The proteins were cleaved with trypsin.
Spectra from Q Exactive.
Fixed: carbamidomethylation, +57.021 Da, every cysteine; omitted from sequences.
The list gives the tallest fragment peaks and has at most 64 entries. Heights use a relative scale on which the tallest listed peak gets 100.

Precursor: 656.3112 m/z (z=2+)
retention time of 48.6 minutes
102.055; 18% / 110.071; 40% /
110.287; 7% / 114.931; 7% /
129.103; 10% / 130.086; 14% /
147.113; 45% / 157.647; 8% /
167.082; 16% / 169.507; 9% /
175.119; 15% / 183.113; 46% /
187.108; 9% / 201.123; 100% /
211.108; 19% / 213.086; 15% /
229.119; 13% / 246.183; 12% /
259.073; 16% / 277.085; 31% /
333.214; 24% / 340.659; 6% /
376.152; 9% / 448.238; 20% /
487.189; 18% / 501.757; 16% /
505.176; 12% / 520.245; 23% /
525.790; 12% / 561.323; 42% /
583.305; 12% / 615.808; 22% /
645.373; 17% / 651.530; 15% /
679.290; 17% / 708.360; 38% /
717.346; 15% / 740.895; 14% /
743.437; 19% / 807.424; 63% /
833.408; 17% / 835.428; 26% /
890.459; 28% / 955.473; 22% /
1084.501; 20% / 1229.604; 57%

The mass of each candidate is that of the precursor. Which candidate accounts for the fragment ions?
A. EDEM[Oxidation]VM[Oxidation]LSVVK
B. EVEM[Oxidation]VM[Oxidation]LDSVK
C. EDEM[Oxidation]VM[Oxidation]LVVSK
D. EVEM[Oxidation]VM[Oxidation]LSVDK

Answer B: EVEM[Oxidation]VM[Oxidation]LDSVK. Matched b and y ions by option: 2 for A, 8 for B, 2 for C and 6 for D.

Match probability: 0.99
Fragment annotation: 102.055 a_1+, 129.103 y_1-H2O+, 130.086 y_1-NH3+, 147.113 y_1+, 187.108 int(SV), 201.123 a_2+, 211.108 b_2-H2O+, 229.119 b_2+, 246.183 y_2+, 259.073 int(EM[Oxidation]-H2O), 277.085 int(EM[Oxidation]), 333.214 y_3+, 376.152 int(VEM[Oxidation]), 448.238 y_4+, 487.189 b_4-H2O+, 561.323 y_5+, 708.360 y_6+, 807.424 y_7+